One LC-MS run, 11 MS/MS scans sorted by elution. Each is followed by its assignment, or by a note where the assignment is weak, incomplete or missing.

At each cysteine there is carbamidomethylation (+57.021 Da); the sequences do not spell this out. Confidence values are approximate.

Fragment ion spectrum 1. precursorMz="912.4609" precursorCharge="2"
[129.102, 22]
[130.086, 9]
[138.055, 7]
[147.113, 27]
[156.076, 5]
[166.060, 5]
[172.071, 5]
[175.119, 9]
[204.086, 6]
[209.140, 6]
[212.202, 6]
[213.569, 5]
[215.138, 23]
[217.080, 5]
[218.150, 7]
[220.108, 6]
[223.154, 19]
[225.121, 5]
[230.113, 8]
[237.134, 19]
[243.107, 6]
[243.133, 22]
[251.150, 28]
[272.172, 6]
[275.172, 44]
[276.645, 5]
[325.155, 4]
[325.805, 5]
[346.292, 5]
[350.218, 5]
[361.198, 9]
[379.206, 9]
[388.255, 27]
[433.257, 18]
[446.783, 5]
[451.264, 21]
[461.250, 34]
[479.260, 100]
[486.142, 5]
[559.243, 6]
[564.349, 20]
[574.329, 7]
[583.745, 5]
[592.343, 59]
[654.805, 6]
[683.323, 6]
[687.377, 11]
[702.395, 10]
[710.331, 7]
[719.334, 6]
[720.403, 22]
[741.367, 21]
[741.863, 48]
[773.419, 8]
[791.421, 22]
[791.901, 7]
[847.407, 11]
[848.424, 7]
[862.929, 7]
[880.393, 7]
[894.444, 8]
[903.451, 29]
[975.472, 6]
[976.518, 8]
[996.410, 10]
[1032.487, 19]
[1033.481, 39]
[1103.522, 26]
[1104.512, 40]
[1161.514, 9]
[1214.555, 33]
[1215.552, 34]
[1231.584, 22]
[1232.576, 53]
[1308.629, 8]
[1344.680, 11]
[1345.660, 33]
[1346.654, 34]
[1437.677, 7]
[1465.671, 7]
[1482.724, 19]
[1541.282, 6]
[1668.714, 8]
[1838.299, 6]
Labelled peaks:
| m/z | ion |
|---|---|
| 147.11 | y1 |
| 218.15 | y2 |
| 275.17 | y3 |
| 388.26 | y4 |
| 687.38 | y7 |
| 847.41 | y8 |
| 975.47 | y9 |
| 1032.49 | y10 |
| 1103.52 | y11 |
| 1231.58 | y12 |
| 741.37 | y14++ |
| 243.13 | b2 |
| 479.26 | b4 |
| 592.34 | b5 |
| 720.40 | b6 |
| 976.52 | b9 |
| 129.10 | y1-H2O |
| 130.09 | y1-NH3 |
| 1214.56 | y12-NH3 |
| 225.12 | b2-H2O |
| 461.25 | b4-H2O |
| 574.33 | b5-H2O |
| 702.40 | b6-H2O |
| 215.14 | a2 |
| 451.26 | a4 |
| 564.35 | a5 |
| 903.45 | precursor-NH3++ |
| 172.07 | int GN |
| 209.14 | int VH-CO |
| 223.15 | int HI-CO |
| 237.13 | int VH |
| 243.11 | int NQ |
| 251.15 | int HI |
| 350.22 | int IVH |
| 379.21 | int HIQ |
| 741.86 | y14++ M+1 |
| 1033.48 | y10 M+1 |
| 1215.55 | y12-NH3 M+1 |
Shortlist:
1. EIVHIQAGQCGNQIGAK selected as M+1 (prob. 40%)
2. EIVHIQAGQ[Deamidated]CGNQIGAK (prob. 40%)
3. anything else (prob. 20%)

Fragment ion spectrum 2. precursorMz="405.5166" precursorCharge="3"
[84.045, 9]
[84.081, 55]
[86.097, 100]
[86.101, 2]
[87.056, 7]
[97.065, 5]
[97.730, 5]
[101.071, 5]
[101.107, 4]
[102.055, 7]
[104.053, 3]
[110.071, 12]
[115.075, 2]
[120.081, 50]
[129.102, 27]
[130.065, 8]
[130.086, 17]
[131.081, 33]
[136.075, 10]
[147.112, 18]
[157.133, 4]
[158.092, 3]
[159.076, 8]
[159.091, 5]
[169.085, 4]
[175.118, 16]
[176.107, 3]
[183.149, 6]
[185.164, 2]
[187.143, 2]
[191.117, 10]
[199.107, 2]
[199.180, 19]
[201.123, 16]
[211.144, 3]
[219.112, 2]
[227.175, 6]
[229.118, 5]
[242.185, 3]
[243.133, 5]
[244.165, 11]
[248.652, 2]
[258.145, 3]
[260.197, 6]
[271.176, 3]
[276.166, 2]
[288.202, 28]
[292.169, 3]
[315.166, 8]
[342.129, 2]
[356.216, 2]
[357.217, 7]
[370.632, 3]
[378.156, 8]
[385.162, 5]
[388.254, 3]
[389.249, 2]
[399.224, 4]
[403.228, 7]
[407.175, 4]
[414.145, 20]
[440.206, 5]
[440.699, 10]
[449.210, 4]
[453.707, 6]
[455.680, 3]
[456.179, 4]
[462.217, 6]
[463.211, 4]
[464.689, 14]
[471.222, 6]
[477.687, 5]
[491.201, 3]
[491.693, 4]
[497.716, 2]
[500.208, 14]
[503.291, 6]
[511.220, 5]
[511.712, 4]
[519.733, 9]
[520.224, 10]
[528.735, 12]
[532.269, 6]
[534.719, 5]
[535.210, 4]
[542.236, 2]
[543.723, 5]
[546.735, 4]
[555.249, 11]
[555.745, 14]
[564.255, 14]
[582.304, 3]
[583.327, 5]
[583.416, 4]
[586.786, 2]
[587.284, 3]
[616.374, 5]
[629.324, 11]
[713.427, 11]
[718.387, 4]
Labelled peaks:
| m/z | ion |
|---|---|
| 147.11 | y1 |
| 388.25 | y3 |
| 471.22 | y7++ |
| 528.74 | y8++ |
| 564.26 | y9++ |
| 159.08 | b2 |
| 129.10 | y1-H2O |
| 130.09 | y1-NH3 |
| 258.15 | y2-NH3 |
| 462.22 | y7-H2O++ |
| 519.73 | y8-H2O++ |
| 520.22 | y8-NH3++ |
| 555.25 | y9-H2O++ |
| 555.75 | y9-NH3++ |
| 131.08 | a2 |
| 84.05 | immonium Q-NH3 |
| 84.08 | immonium K-NH3 |
| 86.10 | immonium L/I |
| 101.07 | immonium Q |
| 101.11 | immonium K |
| 159.09 | immonium W |
Shortlist:
1. SADTLWDIQK, carrying a calcium ion in place of two protons (+37.947 Da) at an undetermined site (prob. 90%)

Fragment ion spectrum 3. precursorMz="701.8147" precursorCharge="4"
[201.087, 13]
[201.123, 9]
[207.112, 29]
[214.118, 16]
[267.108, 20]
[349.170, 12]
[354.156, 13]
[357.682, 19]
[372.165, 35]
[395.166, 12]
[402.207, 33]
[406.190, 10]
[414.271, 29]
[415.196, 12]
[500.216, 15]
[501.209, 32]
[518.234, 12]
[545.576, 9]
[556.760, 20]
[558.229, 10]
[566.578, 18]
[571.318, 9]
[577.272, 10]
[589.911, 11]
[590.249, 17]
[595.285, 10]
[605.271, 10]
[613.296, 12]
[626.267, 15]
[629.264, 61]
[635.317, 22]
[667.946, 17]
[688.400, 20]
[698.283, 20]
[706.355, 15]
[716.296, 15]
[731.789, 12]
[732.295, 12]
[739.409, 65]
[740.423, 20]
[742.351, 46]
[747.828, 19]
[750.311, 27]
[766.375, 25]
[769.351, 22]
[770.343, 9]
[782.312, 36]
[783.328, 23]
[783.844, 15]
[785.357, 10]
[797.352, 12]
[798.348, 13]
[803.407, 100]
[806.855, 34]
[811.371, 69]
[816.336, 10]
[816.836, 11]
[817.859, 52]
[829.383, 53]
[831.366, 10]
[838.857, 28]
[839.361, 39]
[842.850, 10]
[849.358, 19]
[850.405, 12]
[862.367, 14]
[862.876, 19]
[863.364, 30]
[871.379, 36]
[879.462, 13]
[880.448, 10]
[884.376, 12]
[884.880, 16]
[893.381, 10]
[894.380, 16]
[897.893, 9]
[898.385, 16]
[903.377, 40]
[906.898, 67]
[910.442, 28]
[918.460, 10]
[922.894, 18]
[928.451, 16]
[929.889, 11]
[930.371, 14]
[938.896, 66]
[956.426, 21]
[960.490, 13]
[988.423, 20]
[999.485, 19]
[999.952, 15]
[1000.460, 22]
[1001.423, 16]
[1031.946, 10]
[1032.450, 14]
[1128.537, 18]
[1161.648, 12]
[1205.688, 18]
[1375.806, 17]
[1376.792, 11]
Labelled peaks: no assignments
Shortlist: no reliable match

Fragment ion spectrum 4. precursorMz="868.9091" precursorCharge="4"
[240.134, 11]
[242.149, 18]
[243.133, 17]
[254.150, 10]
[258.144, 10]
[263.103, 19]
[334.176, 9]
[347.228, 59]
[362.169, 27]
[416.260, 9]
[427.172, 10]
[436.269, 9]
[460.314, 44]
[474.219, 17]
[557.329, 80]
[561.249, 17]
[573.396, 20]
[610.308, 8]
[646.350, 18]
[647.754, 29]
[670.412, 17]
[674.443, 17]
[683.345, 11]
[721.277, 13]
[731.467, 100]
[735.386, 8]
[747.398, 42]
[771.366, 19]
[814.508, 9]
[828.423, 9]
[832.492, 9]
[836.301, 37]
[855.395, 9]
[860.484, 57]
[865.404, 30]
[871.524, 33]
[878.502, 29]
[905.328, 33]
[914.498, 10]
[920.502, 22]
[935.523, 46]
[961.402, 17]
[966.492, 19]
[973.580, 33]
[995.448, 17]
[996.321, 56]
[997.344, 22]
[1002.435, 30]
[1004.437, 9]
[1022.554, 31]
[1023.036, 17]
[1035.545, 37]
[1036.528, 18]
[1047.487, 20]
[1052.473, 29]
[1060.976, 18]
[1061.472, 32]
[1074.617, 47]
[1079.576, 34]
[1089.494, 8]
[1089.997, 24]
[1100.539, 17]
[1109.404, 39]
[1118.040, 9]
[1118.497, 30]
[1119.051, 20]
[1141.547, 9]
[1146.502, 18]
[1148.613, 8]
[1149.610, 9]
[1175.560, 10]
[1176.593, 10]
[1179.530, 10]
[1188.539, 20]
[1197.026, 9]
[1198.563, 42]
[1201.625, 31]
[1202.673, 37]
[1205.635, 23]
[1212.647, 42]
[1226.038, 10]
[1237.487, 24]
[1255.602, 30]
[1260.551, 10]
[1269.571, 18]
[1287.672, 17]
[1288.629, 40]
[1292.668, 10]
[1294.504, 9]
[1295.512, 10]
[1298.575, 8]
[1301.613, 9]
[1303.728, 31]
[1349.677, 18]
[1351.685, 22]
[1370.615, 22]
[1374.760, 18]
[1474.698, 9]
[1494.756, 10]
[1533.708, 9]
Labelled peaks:
| m/z | ion |
|---|---|
| 347.23 | y3 |
| 460.31 | y4 |
| 573.40 | y5 |
| 674.44 | y6 |
| 731.47 | y7 |
| 878.50 | y8 |
| 935.52 | y9 |
| 1022.55 | y10 |
| 1079.58 | y11 |
| 1351.69 | y15 |
| 258.14 | b2 |
| 474.22 | b4 |
| 561.25 | b5 |
| 721.28 | b6 |
| 836.30 | b7 |
| 1237.49 | b10 |
| 1294.50 | b11 |
| 647.75 | b11++ |
| 1004.44 | b17++ |
| 1060.98 | b18++ |
| 1089.49 | b19++ |
| 1146.50 | b21++ |
| 1197.03 | b22++ |
| 814.51 | y8-CH4SO |
| 860.48 | y8-H2O |
| 871.52 | y9-CH4SO |
| 240.13 | b2-H2O |
| 1260.55 | b24-NH3++ |
| 1061.47 | b18++ M+1 |
| 1090.00 | b19++ M+1 |
| 1295.51 | b11 M+1 |
Shortlist:
1. KESESCDCLQGFQLTHSLGGGTGSGM[Oxidation]GTLLISK selected as M+1 (prob. 90%)
Theoretical neutral mass: 3470.6116 Da
Residues the ladder does not order: K1-E2, S3-E4, C8-Q10, F12-S17, I31-K33

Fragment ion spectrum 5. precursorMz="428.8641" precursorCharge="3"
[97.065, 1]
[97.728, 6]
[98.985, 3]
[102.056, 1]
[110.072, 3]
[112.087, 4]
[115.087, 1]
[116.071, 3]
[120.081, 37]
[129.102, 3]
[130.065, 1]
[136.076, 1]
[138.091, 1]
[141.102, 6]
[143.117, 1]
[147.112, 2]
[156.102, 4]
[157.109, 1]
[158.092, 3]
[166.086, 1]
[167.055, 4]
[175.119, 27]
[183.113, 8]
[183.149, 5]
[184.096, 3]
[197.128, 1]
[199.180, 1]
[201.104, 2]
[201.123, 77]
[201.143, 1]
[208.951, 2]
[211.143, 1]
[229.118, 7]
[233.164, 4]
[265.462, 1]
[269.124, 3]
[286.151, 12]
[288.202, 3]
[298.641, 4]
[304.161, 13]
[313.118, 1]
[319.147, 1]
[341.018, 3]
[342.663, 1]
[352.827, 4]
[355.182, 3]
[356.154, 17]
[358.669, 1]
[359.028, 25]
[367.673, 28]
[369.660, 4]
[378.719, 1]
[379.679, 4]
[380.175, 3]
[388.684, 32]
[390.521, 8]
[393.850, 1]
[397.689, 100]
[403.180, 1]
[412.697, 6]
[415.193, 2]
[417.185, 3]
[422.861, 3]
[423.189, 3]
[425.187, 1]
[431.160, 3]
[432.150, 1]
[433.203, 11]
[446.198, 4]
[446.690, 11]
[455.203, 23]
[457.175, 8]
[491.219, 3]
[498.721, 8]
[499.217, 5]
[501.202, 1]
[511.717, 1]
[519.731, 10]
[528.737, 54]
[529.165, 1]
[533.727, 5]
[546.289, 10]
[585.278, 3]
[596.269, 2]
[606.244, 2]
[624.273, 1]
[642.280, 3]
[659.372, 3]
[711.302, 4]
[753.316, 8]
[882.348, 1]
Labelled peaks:
| m/z | ion |
|---|---|
| 175.12 | y1 |
| 304.16 | y2 |
| 433.20 | y3 |
| 546.29 | y4 |
| 659.37 | y5 |
| 378.72 | y6++ |
| 455.20 | y7++ |
| 528.74 | y8++ |
| 352.83 | y8+++ |
| 585.28 | y9++ |
| 390.52 | y9+++ |
| 229.12 | b2 |
| 529.17 | b4 |
| 157.11 | y1-H2O |
| 158.09 | y1-NH3 |
| 286.15 | y2-H2O |
| 415.19 | y3-H2O |
| 446.20 | y7-H2O++ |
| 446.69 | y7-NH3++ |
| 519.73 | y8-H2O++ |
| 201.12 | a2 |
| 422.86 | precursor-H2O+++ |
| 423.19 | precursor-NH3+++ |
| 183.15 | int PI-CO |
| 211.14 | int PI |
| 102.06 | immonium E |
| 112.09 | immonium R-NH3 |
| 120.08 | immonium F |
Shortlist:
1. DLFDPIIEER and a calcium ion in place of two protons (+37.947 Da), position not fixed by the fragments (prob. 90%)

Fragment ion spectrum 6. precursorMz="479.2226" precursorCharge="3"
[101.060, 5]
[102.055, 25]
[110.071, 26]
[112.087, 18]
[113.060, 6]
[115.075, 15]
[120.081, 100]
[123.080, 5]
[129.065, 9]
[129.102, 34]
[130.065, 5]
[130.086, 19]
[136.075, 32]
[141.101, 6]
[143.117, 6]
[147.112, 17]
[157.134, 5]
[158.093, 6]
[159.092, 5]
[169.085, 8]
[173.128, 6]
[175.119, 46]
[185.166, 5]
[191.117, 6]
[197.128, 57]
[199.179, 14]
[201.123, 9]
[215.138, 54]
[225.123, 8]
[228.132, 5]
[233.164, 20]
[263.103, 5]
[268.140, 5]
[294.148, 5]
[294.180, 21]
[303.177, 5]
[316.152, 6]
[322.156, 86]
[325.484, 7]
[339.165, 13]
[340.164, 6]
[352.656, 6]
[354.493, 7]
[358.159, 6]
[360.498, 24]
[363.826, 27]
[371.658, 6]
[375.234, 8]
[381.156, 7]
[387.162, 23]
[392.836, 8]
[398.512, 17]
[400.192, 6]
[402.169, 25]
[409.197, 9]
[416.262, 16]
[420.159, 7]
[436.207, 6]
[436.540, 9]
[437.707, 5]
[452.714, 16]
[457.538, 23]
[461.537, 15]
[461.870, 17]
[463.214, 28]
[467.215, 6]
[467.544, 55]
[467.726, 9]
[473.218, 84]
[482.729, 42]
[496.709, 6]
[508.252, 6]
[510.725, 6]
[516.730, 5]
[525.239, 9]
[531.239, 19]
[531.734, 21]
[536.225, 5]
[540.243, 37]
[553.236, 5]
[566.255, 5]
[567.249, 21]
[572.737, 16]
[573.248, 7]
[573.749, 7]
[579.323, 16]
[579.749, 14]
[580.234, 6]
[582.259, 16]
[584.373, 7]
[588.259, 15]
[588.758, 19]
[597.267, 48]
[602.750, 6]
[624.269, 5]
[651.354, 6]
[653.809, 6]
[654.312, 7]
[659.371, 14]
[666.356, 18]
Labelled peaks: no assignments
Shortlist: not identified

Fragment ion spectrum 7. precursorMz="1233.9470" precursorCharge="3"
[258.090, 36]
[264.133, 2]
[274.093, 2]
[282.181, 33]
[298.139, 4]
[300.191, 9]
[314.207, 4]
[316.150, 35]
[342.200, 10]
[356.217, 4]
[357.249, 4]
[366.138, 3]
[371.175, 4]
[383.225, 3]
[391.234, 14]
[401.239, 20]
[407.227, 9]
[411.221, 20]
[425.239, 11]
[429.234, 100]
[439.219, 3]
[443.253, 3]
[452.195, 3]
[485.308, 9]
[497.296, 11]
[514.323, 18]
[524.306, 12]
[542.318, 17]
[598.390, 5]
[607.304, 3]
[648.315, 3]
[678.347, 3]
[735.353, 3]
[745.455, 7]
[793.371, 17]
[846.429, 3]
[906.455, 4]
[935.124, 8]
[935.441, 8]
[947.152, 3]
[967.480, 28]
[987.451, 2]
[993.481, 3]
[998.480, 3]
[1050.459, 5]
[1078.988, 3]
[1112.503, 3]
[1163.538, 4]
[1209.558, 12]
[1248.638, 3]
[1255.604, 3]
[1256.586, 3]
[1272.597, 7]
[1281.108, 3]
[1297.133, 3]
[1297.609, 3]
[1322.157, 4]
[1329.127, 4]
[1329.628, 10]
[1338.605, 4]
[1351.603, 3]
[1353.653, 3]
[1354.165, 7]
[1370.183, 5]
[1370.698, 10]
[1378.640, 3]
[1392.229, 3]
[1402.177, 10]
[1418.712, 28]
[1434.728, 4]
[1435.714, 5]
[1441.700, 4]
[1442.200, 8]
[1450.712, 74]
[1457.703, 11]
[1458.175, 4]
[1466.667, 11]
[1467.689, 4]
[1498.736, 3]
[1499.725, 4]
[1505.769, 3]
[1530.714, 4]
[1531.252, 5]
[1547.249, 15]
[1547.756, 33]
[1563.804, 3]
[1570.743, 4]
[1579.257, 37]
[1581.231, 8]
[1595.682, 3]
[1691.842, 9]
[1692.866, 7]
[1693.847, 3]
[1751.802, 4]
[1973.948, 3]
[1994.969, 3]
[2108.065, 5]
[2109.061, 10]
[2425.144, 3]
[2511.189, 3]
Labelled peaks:
| m/z | ion |
|---|---|
| 357.25 | y3 |
| 485.31 | y4 |
| 598.39 | y5 |
| 745.46 | y6 |
| 1434.73 | y12 |
| 1691.84 | y14 |
| 846.43 | y14++ |
| 1994.97 | y17 |
| 2108.07 | y18 |
| 1255.60 | y22++ |
| 1353.65 | y24++ |
| 1402.18 | y25++ |
| 1450.71 | y26++ |
| 1530.71 | y27++ |
| 1579.26 | y28++ |
| 300.19 | b3 |
| 429.23 | b4 |
| 542.32 | b5 |
| 1370.18 | y25-CH4SO++ |
| 1418.71 | y26-CH4SO++ |
| 1441.70 | y26-H2O++ |
| 1442.20 | y26-NH3++ |
| 1498.74 | y27-CH4SO++ |
| 1547.25 | y28-CH4SO++ |
| 1570.74 | y28-NH3++ |
| 282.18 | b3-H2O |
| 411.22 | b4-H2O |
| 524.31 | b5-H2O |
| 401.24 | a4 |
| 514.32 | a5 |
| 258.09 | int PC |
| 298.14 | int SVE-H2O |
| 316.15 | int SVE |
| 342.20 | int VEI |
| 371.18 | int IPC |
| 391.23 | int PPPV |
| 452.20 | int PCPP |
| 607.30 | int PPPVSE |
| 648.32 | int PCPPPV |
| 1354.17 | y24++ M+1 |
| 1547.76 | y28-CH4SO++ M+1 |
| 2109.06 | y18 M+1 |
Shortlist:
1. LSVEIPCPPPVSEADLSTDEKGEVQM[Oxidation]EFIQLPK selected as M+1 (prob. 99%)
Theoretical neutral mass: 3697.8107 Da
Residues the ladder does not order: L1-V3, P10-V11, S12-D15, S17-D19, E20-K21, G22-E27, L31-K33

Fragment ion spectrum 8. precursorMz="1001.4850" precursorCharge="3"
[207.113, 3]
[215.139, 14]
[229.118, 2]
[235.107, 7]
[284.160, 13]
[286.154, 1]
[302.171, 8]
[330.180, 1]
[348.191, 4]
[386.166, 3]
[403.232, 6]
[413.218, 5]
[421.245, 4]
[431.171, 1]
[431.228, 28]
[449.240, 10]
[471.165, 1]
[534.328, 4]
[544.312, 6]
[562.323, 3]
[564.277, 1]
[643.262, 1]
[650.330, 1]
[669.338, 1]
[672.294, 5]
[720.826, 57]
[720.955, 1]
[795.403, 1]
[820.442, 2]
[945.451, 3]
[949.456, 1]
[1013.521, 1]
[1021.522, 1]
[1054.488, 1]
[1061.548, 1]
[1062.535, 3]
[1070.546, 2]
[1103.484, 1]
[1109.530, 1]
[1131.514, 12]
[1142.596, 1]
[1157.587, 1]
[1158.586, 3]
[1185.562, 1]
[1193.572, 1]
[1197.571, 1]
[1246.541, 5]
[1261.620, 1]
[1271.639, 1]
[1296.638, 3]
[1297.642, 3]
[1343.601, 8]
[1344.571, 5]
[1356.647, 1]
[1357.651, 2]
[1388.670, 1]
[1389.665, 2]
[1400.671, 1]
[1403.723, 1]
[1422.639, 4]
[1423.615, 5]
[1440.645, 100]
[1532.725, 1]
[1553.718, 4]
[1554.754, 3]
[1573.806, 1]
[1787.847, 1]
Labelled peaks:
| m/z | ion |
|---|---|
| 669.34 | y5 |
| 945.45 | y7 |
| 1131.51 | y9 |
| 1246.54 | y10 |
| 1343.60 | y11 |
| 672.29 | y11++ |
| 1440.65 | y12 |
| 720.83 | y12++ |
| 1553.72 | y13 |
| 1787.85 | y15 |
| 1185.56 | y20++ |
| 1422.64 | y12-H2O |
| 1423.62 | y12-NH3 |
| 207.11 | int SF-CO |
| 215.14 | int TI |
| 235.11 | int SF |
| 284.16 | int TIS-H2O |
| 302.17 | int TIS |
| 330.18 | int ISF-H2O |
| 348.19 | int ISF |
| 449.24 | int TISF |
Shortlist:
1. LSRFEN[Ammonia-loss]DRTISFIPPDGEFELMSYR (prob. 35%)
2. anything else (prob. 65%)

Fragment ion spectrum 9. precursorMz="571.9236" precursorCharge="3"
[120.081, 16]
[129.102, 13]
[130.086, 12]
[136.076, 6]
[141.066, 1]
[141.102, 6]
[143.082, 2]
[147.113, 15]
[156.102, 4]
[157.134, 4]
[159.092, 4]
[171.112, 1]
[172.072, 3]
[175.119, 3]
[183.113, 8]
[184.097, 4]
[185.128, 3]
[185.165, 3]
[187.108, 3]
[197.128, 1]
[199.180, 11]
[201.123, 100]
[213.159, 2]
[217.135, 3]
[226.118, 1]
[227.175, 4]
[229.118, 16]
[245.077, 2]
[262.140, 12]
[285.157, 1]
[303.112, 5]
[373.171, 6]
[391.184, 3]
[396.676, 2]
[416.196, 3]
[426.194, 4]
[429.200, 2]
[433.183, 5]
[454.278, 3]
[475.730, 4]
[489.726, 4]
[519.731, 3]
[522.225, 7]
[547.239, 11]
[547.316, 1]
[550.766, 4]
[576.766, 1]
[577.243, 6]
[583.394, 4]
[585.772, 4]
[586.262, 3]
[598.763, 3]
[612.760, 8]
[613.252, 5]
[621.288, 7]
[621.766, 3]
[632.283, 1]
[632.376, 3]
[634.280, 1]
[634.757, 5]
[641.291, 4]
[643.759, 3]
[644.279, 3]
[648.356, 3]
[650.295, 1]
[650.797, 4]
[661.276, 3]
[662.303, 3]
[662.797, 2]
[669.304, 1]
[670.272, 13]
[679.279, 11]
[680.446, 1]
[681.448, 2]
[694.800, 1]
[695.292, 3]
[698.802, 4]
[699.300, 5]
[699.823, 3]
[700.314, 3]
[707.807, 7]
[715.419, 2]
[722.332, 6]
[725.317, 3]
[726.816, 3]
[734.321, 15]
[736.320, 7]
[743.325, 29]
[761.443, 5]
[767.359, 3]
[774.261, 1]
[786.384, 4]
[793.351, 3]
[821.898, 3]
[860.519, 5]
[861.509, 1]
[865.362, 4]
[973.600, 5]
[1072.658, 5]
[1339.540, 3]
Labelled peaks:
| m/z | ion |
|---|---|
| 147.11 | y1 |
| 262.14 | y2 |
| 391.18 | y3 |
| 522.23 | y4 |
| 621.29 | y5 |
| 774.26 | y6 |
| 585.77 | y10++ |
| 650.30 | y11++ |
| 707.81 | y12++ |
| 743.33 | y13++ |
| 229.12 | b2 |
| 129.10 | y1-H2O |
| 130.09 | y1-NH3 |
| 373.17 | y3-H2O |
| 576.77 | y10-H2O++ |
| 641.29 | y11-H2O++ |
| 698.80 | y12-H2O++ |
| 699.30 | y12-NH3++ |
| 734.32 | y13-H2O++ |
| 201.12 | a2 |
| 157.13 | int LA-CO |
| 185.13 | int LA |
| 185.17 | int LV-CO |
| 213.16 | int LV |
| 245.08 | int DE |
| 429.20 | int LADE |
Shortlist:
1. DLADELALVDVMEDK + a calcium ion in place of two protons (+37.947 Da) (site open) (prob. 90%)

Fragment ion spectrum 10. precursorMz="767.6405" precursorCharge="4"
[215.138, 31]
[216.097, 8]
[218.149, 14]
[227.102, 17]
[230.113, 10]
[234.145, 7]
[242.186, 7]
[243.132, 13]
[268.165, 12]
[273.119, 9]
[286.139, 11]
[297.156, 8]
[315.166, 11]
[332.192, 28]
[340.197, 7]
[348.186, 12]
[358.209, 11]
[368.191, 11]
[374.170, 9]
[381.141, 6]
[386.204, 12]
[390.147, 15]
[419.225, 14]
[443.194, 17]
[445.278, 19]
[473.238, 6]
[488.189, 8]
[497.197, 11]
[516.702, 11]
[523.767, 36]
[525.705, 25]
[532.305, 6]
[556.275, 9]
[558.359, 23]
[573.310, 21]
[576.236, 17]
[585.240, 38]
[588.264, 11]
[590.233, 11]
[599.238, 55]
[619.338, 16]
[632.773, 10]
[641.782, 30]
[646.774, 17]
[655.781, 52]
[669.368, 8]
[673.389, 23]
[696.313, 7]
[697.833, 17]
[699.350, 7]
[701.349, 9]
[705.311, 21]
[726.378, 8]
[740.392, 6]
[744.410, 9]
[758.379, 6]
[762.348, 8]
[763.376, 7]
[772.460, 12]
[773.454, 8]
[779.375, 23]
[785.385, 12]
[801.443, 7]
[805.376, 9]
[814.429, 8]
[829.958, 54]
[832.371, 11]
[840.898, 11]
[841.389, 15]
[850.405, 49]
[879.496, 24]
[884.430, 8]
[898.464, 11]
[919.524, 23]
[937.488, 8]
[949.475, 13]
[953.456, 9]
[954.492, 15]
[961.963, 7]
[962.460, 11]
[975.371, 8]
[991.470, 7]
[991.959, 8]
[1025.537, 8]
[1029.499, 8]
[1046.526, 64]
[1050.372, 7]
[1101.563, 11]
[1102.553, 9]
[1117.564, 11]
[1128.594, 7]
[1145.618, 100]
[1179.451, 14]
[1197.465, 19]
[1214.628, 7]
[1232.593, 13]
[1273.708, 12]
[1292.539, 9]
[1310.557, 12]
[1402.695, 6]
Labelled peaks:
| m/z | ion |
|---|---|
| 218.15 | y2 |
| 332.19 | y3 |
| 445.28 | y4 |
| 558.36 | y5 |
| 673.39 | y6 |
| 772.46 | y7 |
| 919.52 | y8 |
| 1145.62 | y10 |
| 573.31 | y10++ |
| 1273.71 | y11 |
| 801.44 | y15++ |
| 829.96 | y16++ |
| 879.50 | y17++ |
| 243.13 | b2 |
| 1197.47 | b11 |
| 1310.56 | b12 |
| 961.96 | b19++ |
| 315.17 | y3-NH3 |
| 1128.59 | y10-NH3 |
| 975.37 | b9-H2O |
| 1179.45 | b11-H2O |
| 1292.54 | b12-H2O |
| 953.46 | b19-NH3++ |
| 215.14 | a2 |
| 763.38 | precursor-NH3++++ |
| 216.10 | int GAS |
| 273.12 | int GGAS |
| 374.17 | int PEF |
| 473.24 | int PEFV |
| 588.26 | int PEFVD |
| 701.35 | int PEFVDI |
| 962.46 | b19++ M+1 |
Shortlist:
1. ELASQPDVDGFLVGGASLKPEFVDIINAK, carrying a potassium ion in place of a proton (+37.956 Da) at an undetermined site (prob. 90%)

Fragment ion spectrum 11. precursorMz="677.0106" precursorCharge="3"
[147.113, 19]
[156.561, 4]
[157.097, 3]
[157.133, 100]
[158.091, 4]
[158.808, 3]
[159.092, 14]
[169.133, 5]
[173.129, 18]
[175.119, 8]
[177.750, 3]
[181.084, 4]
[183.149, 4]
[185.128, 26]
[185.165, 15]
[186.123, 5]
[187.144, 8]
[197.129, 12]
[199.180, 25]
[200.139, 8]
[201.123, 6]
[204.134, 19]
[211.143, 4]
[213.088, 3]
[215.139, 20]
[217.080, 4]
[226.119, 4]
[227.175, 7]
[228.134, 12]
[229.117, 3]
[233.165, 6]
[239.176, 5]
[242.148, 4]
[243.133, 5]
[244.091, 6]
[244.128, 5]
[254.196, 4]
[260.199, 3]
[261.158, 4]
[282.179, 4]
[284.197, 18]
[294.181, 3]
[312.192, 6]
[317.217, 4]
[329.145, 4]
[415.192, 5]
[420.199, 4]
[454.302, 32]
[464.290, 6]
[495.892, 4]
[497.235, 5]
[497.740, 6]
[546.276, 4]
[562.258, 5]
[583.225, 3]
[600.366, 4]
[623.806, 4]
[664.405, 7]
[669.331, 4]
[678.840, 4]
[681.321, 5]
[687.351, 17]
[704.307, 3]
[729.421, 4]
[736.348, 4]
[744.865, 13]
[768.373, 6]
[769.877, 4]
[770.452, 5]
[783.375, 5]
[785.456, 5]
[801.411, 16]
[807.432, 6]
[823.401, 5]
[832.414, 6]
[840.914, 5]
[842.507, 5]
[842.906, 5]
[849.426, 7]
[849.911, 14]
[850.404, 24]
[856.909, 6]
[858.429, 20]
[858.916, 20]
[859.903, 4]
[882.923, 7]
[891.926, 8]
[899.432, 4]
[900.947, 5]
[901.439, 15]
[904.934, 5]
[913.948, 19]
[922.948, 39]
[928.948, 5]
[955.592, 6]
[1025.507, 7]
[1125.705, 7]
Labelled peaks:
| m/z | ion |
|---|---|
| 147.11 | y1 |
| 204.13 | y2 |
| 317.22 | y3 |
| 464.29 | y4 |
| 664.41 | y6 |
| 687.35 | y12++ |
| 744.87 | y13++ |
| 801.41 | y14++ |
| 858.43 | y15++ |
| 922.95 | y16++ |
| 185.13 | b2 |
| 186.12 | y2-H2O |
| 678.84 | y12-NH3++ |
| 736.35 | y13-NH3++ |
| 849.43 | y15-H2O++ |
| 849.91 | y15-NH3++ |
| 913.95 | y16-H2O++ |
| 157.13 | a2 |
Shortlist:
1. AIENIDTLTNLESLFLGK with a calcium ion in place of two protons (+37.947 Da); the site is not settled (prob. 90%)

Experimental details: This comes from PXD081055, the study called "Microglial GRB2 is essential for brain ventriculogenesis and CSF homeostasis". The biological source of the sample is Mus musculus. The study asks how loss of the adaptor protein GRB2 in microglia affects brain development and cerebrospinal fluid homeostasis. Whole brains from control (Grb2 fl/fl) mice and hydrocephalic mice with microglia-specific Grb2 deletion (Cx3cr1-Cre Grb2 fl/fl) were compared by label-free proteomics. Sample conditions: material: whole brain; genotype: microglia-specific Grb2 knockout (Cx3cr1-Cre Grb2 fl/fl); health: hydrocephalus. The peptides come from proteins digested with trypsin. The instrument in this experiment was Q Exactive Plus; ions were fragmented by HCD.